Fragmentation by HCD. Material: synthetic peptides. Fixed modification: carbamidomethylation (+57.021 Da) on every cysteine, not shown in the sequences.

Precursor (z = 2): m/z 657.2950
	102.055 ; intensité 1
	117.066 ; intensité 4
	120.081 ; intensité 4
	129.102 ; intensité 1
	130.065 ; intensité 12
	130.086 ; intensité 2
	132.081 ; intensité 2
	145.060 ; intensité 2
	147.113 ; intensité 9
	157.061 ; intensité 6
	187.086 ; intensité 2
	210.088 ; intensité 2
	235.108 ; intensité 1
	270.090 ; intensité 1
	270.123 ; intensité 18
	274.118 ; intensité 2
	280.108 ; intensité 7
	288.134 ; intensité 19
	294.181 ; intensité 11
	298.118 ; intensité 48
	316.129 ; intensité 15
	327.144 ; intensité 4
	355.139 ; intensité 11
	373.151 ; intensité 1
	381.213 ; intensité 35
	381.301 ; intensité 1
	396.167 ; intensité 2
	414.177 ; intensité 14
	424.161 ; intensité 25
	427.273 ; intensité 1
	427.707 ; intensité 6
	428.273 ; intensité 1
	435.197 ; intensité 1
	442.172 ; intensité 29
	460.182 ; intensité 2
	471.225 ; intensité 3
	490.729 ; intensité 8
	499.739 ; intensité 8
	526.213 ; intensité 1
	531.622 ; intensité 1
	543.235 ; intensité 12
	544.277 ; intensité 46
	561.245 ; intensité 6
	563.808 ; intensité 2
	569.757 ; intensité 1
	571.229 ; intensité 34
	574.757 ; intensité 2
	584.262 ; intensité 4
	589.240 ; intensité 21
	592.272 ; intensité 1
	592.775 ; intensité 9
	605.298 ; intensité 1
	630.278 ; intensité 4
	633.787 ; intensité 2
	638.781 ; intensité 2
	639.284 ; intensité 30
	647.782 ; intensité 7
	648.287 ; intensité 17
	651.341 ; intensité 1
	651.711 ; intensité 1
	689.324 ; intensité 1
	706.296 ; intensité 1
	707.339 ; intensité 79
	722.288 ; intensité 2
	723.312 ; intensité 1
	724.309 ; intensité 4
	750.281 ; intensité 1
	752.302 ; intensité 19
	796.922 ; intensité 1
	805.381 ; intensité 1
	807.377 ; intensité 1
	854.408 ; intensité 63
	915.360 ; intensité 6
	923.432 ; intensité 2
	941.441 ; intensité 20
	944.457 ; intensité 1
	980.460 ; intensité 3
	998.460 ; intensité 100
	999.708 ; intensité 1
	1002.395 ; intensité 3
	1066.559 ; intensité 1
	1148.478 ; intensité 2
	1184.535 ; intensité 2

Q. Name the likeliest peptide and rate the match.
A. EWGSFYYSFK
Conf.: 99%

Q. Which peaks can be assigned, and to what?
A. a1+ (102.055); internal-GS-CO (117.066); immonium F (120.081); y1-H2O+ (129.102); y1-NH3+ (130.086); internal-GS (145.060); y1+ (147.113); internal-SF (235.108); a2+ (288.134); y2+ (294.181); b2-H2O+ (298.118); b2+ (316.129); b3-H2O+ (355.139); b3+ (373.151); y3+ (381.213); y6++ (427.707); b4-H2O+ (442.172); b4+ (460.182); y7++ (471.225); y8-H2O++ (490.729); y8++ (499.739); y4+ (544.277); y9-NH3++ (584.262); b5-H2O+ (589.240); y9++ (592.775); parent-H2O++ (648.287); y5-H2O+ (689.324); y5+ (707.339); b6-H2O+ (752.302); y6+ (854.408); b7-H2O+ (915.360); y7-H2O+ (923.432); y7+ (941.441); y8-H2O+ (980.460); y8+ (998.460); b8-H2O+ (1002.395); y9+ (1184.535)

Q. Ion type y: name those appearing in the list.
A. y1, y2, y3, y4, y5, y6, y7, y8 and y9.

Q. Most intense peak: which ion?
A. The identity of the m/z 998.460 peak is y8+: the last 8 residues (GSFYYSFK), charge 1+.

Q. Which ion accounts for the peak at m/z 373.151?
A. The signal at m/z 373.151 corresponds to b3+, namely the first 3 residues (EWG), charge 1+.

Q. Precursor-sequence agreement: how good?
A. The m/z calculates to 657.2955, so the error is -0.8 ppm.